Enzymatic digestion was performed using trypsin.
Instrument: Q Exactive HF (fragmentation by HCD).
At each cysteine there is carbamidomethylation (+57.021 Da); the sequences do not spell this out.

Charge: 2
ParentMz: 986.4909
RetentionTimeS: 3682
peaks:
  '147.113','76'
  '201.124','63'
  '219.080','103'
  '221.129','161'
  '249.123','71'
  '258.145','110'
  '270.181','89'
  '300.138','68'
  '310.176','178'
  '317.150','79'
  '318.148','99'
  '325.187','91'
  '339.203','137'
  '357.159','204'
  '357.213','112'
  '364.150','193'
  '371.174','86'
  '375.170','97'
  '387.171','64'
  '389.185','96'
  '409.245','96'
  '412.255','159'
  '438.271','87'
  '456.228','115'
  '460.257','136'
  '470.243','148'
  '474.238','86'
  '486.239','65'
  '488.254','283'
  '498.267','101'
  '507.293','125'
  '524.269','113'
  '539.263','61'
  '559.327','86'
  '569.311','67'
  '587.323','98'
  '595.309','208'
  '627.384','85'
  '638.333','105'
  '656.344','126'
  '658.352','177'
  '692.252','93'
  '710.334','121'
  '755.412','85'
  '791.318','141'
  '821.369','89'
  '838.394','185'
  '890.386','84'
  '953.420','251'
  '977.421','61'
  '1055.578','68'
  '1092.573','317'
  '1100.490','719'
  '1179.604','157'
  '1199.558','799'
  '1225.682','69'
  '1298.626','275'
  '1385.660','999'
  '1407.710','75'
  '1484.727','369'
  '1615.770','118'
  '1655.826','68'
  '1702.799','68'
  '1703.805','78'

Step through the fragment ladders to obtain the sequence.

The neutral mass is 1970.967 Da for the 2+ precursor at m/z 986.4909.

y ladder, starting at 19.018 for water plus a proton, read from the C-terminus:
y1 147.113: +128.095 = K
y2 310.176: +163.063 = Y
y3 409.245: +99.069 = V
y4 524.269: +115.024 = D
y5 595.309: +71.040 = A
y6 710.334: +115.025 = D
y7 838.394: +128.060 = Q
y8 953.420: +115.026 = D
y9 1100.490: +147.070 = F
y10 1199.558: +99.068 = V
y11 1298.626: +99.068 = V
y12 1385.660: +87.034 = S
y13 1484.727: +99.067 = V
y14 1615.770: +131.043 = M
y15 1702.799: +87.029 = S
Gap from the last y ion to MH+: 269.18 = a gap that may be L/I + R (this step gives no order)

b ladder (N-terminus first), start = proton (1.007):
b 270.181: +269.174 = a gap that may be L/I + R (this step gives no order)
b 357.213: +87.032 = S
b 488.254: +131.041 = M
b 587.323: +99.069 = V

From these steps alone: [gap 269.174]SMVSVVFDQDADVYK.

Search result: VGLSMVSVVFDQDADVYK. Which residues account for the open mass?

Gap 269.174 -> VGL (269.174)
Calculated mass 1970.966 Da; observed 1970.967 Da.

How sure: confident
Fragment matches:
mz,ion
147.113,y1
201.124,int. LS
219.080,int. SM
258.145,int. GLS
270.181,b3
300.138,int. SMV-H2O
310.176,y2
318.148,int. SMV
339.203,b4-H2O
357.213,b4
389.185,int. GLSM
409.245,y3
460.257,a5
470.243,b5-H2O
488.254,b5
524.269,y4
559.327,a6
569.311,b6-H2O
587.323,b6
595.309,y5
656.344,b7-H2O
710.334,y6
755.412,b8-H2O
821.369,y7-NH3
838.394,y7
953.420,y8
1100.490,y9
1199.558,y10
1298.626,y11
1385.660,y12
1484.727,y13
1615.770,y14
1702.799,y15
1703.805,y15 isotope